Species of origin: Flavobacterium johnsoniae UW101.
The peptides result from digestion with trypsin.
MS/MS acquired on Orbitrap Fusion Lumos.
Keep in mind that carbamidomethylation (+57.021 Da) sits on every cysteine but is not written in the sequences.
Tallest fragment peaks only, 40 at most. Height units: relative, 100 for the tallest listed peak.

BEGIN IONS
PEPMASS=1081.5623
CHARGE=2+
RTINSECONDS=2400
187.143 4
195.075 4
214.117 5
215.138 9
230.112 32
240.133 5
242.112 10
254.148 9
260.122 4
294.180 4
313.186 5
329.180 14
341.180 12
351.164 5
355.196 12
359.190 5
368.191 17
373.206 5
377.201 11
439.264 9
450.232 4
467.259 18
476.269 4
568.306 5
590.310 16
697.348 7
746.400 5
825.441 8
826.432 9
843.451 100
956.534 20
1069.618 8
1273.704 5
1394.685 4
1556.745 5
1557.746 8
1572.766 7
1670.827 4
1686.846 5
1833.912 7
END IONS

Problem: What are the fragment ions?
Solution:
a(2): 187.143
internal-VN: 214.117
b(2): 215.138
internal-TGT-H2O: 242.112
b(3)-H2O: 254.148
internal-TGT: 260.122
internal-VNV: 313.186
b(4)-H2O: 355.196
y(3)-H2O: 359.190
internal-PGVN: 368.191
b(4): 373.206
y(3): 377.201
internal-PGVNV: 467.259
y(4): 476.269
internal-PGVNVT: 568.306
y(5): 590.310
y(7): 746.400
y(8)-H2O: 825.441
y(8)-NH3: 826.432
y(8): 843.451
y(9): 956.534
y(10): 1069.618
y(12): 1273.704
y(15)-NH3: 1572.766
b(17): 1686.846

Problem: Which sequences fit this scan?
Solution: ITGTVTDNSGFLLPGVNVTEK
ID confidence: confident
Other candidates: n/a